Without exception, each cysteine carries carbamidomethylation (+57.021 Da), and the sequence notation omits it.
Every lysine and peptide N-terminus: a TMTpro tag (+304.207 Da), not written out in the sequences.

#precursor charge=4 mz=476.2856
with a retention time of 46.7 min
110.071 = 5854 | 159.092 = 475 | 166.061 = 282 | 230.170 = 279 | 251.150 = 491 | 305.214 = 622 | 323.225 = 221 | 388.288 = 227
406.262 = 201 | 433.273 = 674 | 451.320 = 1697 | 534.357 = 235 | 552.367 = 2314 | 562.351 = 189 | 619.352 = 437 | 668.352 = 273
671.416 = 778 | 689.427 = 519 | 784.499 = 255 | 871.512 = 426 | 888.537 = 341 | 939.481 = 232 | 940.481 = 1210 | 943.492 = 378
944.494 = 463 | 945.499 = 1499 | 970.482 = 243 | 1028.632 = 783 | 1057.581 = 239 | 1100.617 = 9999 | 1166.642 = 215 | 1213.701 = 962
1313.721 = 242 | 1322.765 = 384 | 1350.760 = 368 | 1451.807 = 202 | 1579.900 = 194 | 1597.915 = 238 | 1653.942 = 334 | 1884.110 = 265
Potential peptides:
#1 QWLRPDIHTK, 0.99
PTMs: only the fixed ones; Monoisotopic mass: 1901.1132 Da; Mass error: +0.0 ppm; Cleavages seen: 7 of 9; Protein match: Zinc finger protein 483 (Zfp483, A6KDV6); Taxon: Rattus norvegicus; Precursor neutral mass: 1901.113 Da; Stretches of unproven order: L3-R4, P5-D6
Annotation: 110.071 = imm(H), 159.092 = imm(W), 251.150 = internal IH, 305.214 = intact tag, 433.273 = b1, 451.320 = y1, 534.357 = y2-18, 552.367 = y2, 619.352 = b2, 671.416 = y3-18, 689.427 = y3, 784.499 = y4-18, 871.512 = b4-17, 888.537 = b4, 1100.617 = b6, 1213.701 = b7, 1322.765 = a8, 1350.760 = b8, 1451.807 = b9

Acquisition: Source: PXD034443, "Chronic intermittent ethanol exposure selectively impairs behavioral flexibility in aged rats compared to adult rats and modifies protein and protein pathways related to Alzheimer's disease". Taxonomy: Rattus norvegicus. Conditions of this sample: material: hippocampus; time: young adult (8 weeks old at start); tmt mix: ethanol gavage and water gavage rats; fraction: 16. Proteolysis was carried out with trypsin. These spectra were measured on Q Exactive HF.